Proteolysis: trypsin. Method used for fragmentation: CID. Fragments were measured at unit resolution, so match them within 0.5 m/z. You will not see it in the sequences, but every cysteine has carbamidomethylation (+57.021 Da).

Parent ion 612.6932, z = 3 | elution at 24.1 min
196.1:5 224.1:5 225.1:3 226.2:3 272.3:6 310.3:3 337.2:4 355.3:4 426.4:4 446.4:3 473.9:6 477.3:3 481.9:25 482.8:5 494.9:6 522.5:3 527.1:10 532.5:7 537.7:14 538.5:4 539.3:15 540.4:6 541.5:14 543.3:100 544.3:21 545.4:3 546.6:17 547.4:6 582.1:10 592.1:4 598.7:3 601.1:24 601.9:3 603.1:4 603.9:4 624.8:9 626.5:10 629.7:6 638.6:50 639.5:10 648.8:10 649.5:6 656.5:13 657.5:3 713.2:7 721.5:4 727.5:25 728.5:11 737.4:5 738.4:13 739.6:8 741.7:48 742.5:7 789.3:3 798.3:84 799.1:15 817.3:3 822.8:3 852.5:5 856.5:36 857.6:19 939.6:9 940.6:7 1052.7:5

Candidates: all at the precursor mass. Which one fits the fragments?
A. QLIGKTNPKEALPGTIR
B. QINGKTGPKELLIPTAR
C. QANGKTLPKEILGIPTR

Answer: A

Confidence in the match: near certain, 99%
Peak assignments: 446.4: y4; 543.3: y5; 656.5: y6; 727.5: y7; 856.5: y8; 541.5: y10++; 648.8: y12++; 713.2: y13++; 741.7: y14++; 798.3: y15++; 355.3: b3; 852.5: b8; 337.2: b3-H2O; 737.4: b7-H2O; 738.4: b7-NH3; 481.9: b9-H2O++; 582.1: b11-H2O++; 638.6: b12-H2O++; 544.3: y5 isotope; 657.5: y6 isotope; 728.5: y7 isotope; 739.6: b7-NH3 isotope; 857.6: y8 isotope